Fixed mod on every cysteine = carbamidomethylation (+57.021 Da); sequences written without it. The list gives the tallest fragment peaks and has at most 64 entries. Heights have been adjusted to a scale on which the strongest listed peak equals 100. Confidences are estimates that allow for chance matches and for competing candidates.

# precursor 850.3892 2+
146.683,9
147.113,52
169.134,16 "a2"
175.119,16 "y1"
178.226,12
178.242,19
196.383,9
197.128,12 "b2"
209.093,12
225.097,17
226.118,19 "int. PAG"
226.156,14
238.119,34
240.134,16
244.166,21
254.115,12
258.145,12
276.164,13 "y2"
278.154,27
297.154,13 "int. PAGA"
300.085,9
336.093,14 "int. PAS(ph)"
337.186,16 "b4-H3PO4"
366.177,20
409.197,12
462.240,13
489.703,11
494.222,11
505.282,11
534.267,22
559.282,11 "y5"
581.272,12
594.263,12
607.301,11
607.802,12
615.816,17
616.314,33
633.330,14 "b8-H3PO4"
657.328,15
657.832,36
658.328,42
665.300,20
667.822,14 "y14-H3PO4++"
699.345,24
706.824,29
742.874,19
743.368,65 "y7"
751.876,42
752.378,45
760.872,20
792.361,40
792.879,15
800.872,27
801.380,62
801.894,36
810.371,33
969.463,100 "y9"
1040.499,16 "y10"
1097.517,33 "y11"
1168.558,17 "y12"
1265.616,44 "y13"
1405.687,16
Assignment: VPAS(ph)PAGAPEPSPGETR
Confidence in the match: high, 99%
Not ruled out: -
Chemical formula: C69H111N20O28P; Error: +1.4 ppm; Matched intensity: 30%; Protein: Transmembrane 217, retrotransposed (Tmem271rt, A0A1Y7VLQ2); Observed mass: 1698.764 Da; Order not shown by the fragments: V1-P2, A3-S4, P9-E10, P11-S12, P13-E15

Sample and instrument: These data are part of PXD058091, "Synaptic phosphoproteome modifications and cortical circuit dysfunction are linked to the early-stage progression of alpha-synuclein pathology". Origin (species): Mus musculus. The sample: strain: C57; material: sensorimotor cortex homogenate; treatment: monomeric alpha-synuclein (control); time: 3 months post-injection; extract: phosphopeptide enrichment (PolyMAC). Digestion of the proteins employed trypsin. Precursors were fragmented using HCD; instrument: Orbitrap Fusion Lumos.